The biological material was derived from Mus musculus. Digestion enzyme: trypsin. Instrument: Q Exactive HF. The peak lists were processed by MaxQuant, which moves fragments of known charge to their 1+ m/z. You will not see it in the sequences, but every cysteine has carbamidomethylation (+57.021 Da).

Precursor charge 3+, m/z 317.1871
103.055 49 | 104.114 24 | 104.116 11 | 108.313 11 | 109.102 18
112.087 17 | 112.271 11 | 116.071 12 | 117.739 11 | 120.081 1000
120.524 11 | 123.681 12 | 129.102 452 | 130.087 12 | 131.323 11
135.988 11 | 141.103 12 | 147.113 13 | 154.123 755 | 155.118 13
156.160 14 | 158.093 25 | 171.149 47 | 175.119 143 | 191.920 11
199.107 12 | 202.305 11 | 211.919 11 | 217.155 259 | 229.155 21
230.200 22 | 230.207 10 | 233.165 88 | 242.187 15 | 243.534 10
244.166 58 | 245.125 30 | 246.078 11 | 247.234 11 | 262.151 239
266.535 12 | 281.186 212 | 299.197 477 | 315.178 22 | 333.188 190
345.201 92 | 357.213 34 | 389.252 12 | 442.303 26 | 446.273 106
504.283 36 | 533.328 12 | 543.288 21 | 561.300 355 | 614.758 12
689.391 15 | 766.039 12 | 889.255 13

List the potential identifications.
FLKDLASR
Confidence in the match: 99%
Other candidates: none in contention

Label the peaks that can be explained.
112.087 imm R-17, 120.081 imm F, 158.093 y1-17, 175.119 y1, 233.165 a2, 242.187 int. LK, 245.125 y2-17, 262.151 y2, 315.178 y3-18, 333.188 y3, 345.201 y6^2, 357.213 int. LKD, 389.252 b3, 446.273 y4, 504.283 b4, 543.288 y5-18, 561.300 y5, 689.391 y6